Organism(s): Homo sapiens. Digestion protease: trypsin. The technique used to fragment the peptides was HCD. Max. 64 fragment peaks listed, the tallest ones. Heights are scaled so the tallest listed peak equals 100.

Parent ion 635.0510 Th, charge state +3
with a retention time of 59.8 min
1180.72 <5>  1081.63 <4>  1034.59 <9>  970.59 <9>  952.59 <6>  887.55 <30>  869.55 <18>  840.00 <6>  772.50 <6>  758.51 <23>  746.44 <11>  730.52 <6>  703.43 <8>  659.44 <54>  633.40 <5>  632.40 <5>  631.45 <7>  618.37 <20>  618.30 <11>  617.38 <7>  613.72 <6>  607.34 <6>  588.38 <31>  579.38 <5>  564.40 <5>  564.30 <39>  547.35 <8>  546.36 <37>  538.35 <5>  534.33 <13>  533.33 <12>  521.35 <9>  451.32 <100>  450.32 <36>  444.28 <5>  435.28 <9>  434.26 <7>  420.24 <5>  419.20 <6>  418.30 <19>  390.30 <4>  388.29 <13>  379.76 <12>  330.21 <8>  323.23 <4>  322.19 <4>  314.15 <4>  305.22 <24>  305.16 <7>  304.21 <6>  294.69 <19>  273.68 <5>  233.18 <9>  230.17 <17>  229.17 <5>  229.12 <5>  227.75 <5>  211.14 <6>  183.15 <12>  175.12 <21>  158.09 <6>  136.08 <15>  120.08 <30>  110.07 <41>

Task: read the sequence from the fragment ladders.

Given a precursor m/z of 635.0510 and a charge of 3+, the neutral mass equals 1902.131 Da.

y ladder (C-terminus first), start = water + proton (19.018):
y1 451.32: +432.30 = K(+304.21)
y2 588.38: +137.06 = H
y4 772.50: +184.12 = a gap consistent with A + L/I
y5 869.55: +97.05 = P
Intact peptide (MH+) less the final y ion: 1033.59 = residues not identified by this step

b series (read from the N-terminus; start 1.007, a proton):
b1 418.30: +417.29 = L/I with the terminal +304.21
b2 546.36: +128.06 = Q
b3 659.44: +113.08 = L/I
b4 758.51: +99.07 = V
b5 887.55: +129.04 = E
b6 1034.59: +147.04 = M(+15.99)

What the steps support is (+304.21)-LQLVEM(+15.99)P{184.12}HK(+304.21); they leave the rest open. Any L could be I.

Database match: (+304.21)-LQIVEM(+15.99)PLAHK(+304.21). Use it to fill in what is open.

Gap 184.12 -> LA (184.121)
Whole peptide: calculated 1902.126 Da, measured 1902.131.

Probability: 99%
Annotated peaks: imm(H) (110.07), int. PL-CO (183.15), int. PL (211.14), int. VE (229.12), y2^2+ (294.69), cleaved tag (305.22), int. LAH (322.19), y3^2+ (330.21), a1 (390.30), b1 (418.30), y5^2+ (435.28), y1 (451.32), b2 (546.36), y2 (588.38), p-CH4SO^3+ (613.72), a3 (631.45), b3 (659.44), a4 (730.52), b4 (758.51), y4 (772.50), y5 (869.55), b5 (887.55), y6-CH4SO (952.59), b6-CH4SO (970.59), b6 (1034.59), y7-CH4SO (1081.63)